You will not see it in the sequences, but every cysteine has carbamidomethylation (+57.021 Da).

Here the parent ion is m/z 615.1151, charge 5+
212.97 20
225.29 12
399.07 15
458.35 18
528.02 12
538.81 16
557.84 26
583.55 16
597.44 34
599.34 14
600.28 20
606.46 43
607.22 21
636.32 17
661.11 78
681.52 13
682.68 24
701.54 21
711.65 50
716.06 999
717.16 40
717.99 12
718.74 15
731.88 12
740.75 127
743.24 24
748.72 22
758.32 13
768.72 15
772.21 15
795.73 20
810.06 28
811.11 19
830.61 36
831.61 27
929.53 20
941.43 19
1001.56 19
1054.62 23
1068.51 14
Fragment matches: b2 at 212.97; b7 at 716.06; b7 13C at 717.16
Call: IVGYVLAKM[+15.9949]EEESNECHGHITSLAVLR, probability 35%; alternatively none of these, probability 65%
Observed mass: 3070.539 Da

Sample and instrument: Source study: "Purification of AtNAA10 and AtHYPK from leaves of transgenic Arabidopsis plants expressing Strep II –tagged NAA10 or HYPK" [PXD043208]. Sample: Arabidopsis thaliana. The sample: material: leaf; time: 6 weeks after germination; medium: soil, short-day; extract: Strep-Tactin XT affinity pull-down eluate. Peptides were produced with trypsin as the protease. The instrument in this experiment was Q Exactive HF; ions were fragmented by CID. Fragment masses are of low resolution, good to about 0.5 m/z.